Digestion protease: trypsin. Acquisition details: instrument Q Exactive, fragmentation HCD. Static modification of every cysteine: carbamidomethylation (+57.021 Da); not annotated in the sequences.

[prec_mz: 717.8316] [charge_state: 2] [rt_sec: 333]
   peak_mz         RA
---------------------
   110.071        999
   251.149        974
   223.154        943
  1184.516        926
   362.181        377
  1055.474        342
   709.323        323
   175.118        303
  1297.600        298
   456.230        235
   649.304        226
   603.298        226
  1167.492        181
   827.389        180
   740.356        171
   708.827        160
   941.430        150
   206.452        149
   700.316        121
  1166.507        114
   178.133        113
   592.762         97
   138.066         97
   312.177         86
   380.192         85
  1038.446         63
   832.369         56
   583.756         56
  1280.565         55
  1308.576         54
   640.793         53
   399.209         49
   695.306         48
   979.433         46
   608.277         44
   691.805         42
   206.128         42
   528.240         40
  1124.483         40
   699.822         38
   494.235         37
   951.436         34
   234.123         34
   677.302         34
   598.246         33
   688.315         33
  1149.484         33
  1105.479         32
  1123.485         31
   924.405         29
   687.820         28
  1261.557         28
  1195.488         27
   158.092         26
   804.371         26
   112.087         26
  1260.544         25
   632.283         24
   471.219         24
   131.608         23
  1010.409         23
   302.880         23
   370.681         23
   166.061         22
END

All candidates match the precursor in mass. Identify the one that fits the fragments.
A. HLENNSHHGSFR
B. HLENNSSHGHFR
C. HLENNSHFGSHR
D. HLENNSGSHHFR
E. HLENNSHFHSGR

C
Matching the b and y ions to the spectrum gives 20 for A, 18 for B, 25 for C, 18 for D and 22 for E.

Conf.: confident, 99%
Explained peaks: 175.118 [y1]; 312.177 [y2]; 399.209 [y3]; 456.230 [y4]; 603.298 [y5]; 740.356 [y6]; 370.681 [y6^2+]; 827.389 [y7]; 941.430 [y8]; 471.219 [y8^2+]; 1055.474 [y9]; 528.240 [y9^2+]; 1184.516 [y10]; 592.762 [y10^2+]; 1297.600 [y11]; 649.304 [y11^2+]; 251.149 [b2]; 380.192 [b3]; 494.235 [b4]; 608.277 [b5]; 695.306 [b6]; 832.369 [b7]; 979.433 [b8]; 1123.485 [b10]; 1260.544 [b11]; 158.092 [y1-NH3]; 924.405 [y8-NH3]; 1038.446 [y9-NH3]; 1166.507 [y10-H2O]; 1167.492 [y10-NH3]; 583.756 [y10-H2O^2+]; 1280.565 [y11-NH3]; 640.793 [y11-NH3^2+]; 362.181 [b3-H2O]; 677.302 [b6-H2O]; 1105.479 [b10-H2O]; 223.154 [a2]; 804.371 [a7]; 951.436 [a8]; 708.827 [prec-H2O^2+]; 709.323 [prec-NH3^2+]; 110.071 [Imm-H]; 112.087 [Imm-R-NH3]; 1124.483 [b10 isotope]; 1261.557 [b11 isotope]